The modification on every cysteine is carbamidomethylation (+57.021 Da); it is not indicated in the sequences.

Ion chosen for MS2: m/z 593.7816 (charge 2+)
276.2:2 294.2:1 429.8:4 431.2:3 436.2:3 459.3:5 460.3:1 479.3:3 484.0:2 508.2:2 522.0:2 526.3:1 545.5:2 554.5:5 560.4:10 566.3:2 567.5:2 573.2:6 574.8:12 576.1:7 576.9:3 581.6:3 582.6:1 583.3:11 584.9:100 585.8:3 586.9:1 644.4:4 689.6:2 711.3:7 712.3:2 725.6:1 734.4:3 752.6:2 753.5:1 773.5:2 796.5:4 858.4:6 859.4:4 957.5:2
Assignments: 276.2 y2, 429.8 y6++, 436.2 y3, 459.3 b4-NH3, 460.3 b4-NH3 isotope, 479.3 y7++, 583.3 y4, 584.9 precursor-H2O++, 711.3 y5, 712.3 y5 isotope, 734.4 b6-NH3, 858.4 y6, 859.4 y6 isotope
Suggested sequence: QTVFQFCEK [confident]
Mods: only the fixed ones
Chemical formula: C53H79N13O16S
Theoretical neutral mass: 1185.5488 Da
Matched intensity: 64%
Backbone bonds with an ion: 6 of 8
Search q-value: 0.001
Neutral mass: 1185.549 Da
Residues the ladder does not order: Q1-T2, E8-K9

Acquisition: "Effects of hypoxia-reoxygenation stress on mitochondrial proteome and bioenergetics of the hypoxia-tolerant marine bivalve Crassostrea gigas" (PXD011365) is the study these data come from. The biological material was derived from Magallana gigas. Recorded for this sample: material: gill mitochondria; extract: phosphoprotein-enriched mitochondrial proteins. The sample was digested using trypsin. MS2 resolution: low (0.5 m/z tolerance).